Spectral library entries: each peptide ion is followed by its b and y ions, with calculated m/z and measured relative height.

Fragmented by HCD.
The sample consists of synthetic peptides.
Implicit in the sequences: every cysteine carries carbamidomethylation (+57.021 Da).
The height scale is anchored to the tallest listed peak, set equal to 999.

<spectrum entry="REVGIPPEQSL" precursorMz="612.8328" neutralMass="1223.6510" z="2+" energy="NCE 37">
<mzs>132.102 219.134 286.151 326.692 347.193 385.219 442.241 555.325 573.288 670.341 878.473 1006.532</mzs>
<intensities>90 130 30 30 30 10 290 999 100 559 270 70</intensities>
<assignment>"y1" "y2" "b2" "b6 2+" "y3" "b3" "b4" "b5" "y5" "y6" "b8" "b9"</assignment>
</spectrum>

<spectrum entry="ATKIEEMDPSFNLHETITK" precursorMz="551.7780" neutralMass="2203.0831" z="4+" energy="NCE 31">
<mzs>147.113 173.092 248.160 301.187 336.682 361.245 364.701 414.271 421.243 429.563 459.715 462.292 478.264 543.314 551.798 591.335 595.314 643.841 672.356 678.007 701.354 711.689 728.394 803.397 841.478 895.917 918.424 955.521 1102.589 1189.621 1286.674</mzs>
<intensities>130 80 200 50 20 40 60 90 30 460 30 80 60 100 240 120 300 999 330 20 130 10 220 50 90 10 100 120 70 60 10</intensities>
<assignment>"y1" "b2" "y2" "b3" "b6 2+" "y3" "y6 2+" "b4" "y7 2+" "y11 3+" "b8 2+" "y4" "y8 2+" "b5" "y9 2+" "y5" "y10 2+" "y11 2+" "b6" "y17 3+" "y12 2+" "y18 3+" "y6" "b7" "y7" "y15 2+" "b8" "y8" "y9" "y10" "y11"</assignment>
</spectrum>

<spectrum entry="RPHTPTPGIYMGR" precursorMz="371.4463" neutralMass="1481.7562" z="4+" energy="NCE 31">
<mzs>175.119 182.094 196.114 232.140 246.638 254.161 263.626 345.688 363.181 374.201 391.220 394.214 422.725 492.268 526.244 639.328 690.368 696.350 793.403 844.442 957.526</mzs>
<intensities>306 12 12 458 35 376 59 317 999 12 82 24 317 165 752 24 411 35 24 411 35</intensities>
<assignment>"y1" "y3 2+" "b3 2+" "y2" "b4 2+" "b2" "y4 2+" "b6 2+" "y3" "b10 3+" "b3" "b7 2+" "b8 2+" "b4" "y4" "y5" "b6" "y6" "y7" "b8" "b9"</assignment>
</spectrum>

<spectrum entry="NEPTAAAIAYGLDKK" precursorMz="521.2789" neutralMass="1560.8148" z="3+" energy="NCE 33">
<mzs>147.113 244.093 275.208 280.674 362.205 390.235 397.724 454.266 489.785 503.319 525.303 560.340 560.822 584.267 611.346 655.305 659.872 723.404 768.389 794.441 907.525 978.562 1049.599 1120.636 1221.684</mzs>
<intensities>290 637 579 14 188 159 130 72 87 87 434 579 217 58 290 145 999 579 29 753 333 304 232 319 145</intensities>
<assignment>"y1" "b2" "y2" "y5 2+" "y6 2+" "y3" "y7 2+" "y8 2+" "y9 2+" "y4" "y10 2+" "y5" "y11 2+" "b6" "y12 2+" "b7" "y13 2+" "y6" "b8" "y7" "y8" "y9" "y10" "y11" "y12"</assignment>
</spectrum>

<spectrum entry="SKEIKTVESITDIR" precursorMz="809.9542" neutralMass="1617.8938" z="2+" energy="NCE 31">
<mzs>175.119 216.134 288.203 345.177 458.261 504.278 581.327 586.356 617.362 637.869 687.404 702.391 704.394 786.472 833.436 915.515 932.505 1002.547 1033.552 1161.647 1274.731 1331.705 1403.774</mzs>
<intensities>150 190 999 330 250 40 90 130 40 50 60 110 140 70 360 70 260 40 689 490 190 170 70</intensities>
<assignment>"y1" "b2" "y2" "b3" "b4" "y4" "y10 2+" "b5" "y5" "y11 2+" "b6" "y12 2+" "y6" "b7" "y7" "b8" "y8" "b9" "y9" "y10" "y11" "b12" "y12"</assignment>
</spectrum>

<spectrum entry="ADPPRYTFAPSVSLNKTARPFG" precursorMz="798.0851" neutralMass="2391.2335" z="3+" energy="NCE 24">
<mzs>545.804 648.346 687.380 776.441 890.484 1019.495 1090.600</mzs>
<intensities>333 999 666 333 666 666 333</intensities>
<assignment>"y10 2+" "y6" "y13 2+" "y7" "y8" "b9" "y10"</assignment>
</spectrum>